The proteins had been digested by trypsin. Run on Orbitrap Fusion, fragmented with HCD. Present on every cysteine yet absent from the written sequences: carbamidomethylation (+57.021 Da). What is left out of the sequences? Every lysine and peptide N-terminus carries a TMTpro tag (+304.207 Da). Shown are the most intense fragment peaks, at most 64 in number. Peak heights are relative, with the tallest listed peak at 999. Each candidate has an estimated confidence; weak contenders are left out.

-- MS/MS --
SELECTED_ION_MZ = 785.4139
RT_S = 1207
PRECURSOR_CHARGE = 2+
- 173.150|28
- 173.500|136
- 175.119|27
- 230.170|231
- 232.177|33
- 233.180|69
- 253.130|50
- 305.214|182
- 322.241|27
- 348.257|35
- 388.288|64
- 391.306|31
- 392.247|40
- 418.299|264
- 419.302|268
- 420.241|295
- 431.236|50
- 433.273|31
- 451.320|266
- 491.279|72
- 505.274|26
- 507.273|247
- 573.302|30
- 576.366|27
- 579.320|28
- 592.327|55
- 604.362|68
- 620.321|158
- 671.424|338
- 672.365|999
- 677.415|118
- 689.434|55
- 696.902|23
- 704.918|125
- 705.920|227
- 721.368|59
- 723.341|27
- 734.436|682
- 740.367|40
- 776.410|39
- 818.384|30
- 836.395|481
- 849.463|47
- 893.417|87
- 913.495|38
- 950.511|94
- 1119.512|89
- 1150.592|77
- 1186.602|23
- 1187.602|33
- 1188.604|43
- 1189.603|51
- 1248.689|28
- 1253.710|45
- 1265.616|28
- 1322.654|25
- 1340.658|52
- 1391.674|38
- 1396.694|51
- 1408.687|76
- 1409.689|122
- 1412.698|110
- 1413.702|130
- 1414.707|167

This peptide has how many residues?
9 residues long.

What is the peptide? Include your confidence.
DAETDGPEK - 99%

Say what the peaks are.
305.21 whole tag; 392.25 a1; 420.24 b1; 451.32 y1; 491.28 b2; 592.33 a3; 620.32 b3; 677.42 y3; 721.37 b4; 734.44 y4; 776.41 p-H2O^2; 818.38 b5-H2O; 836.40 b5; 849.46 y5; 893.42 b6; 950.51 y6; 1119.51 b8; 1150.59 y8

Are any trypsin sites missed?
Count: 0.

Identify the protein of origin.
Pumilio RNA-binding family member 2 (Pum2, A0A0G2K8F9), residues 120 to 128.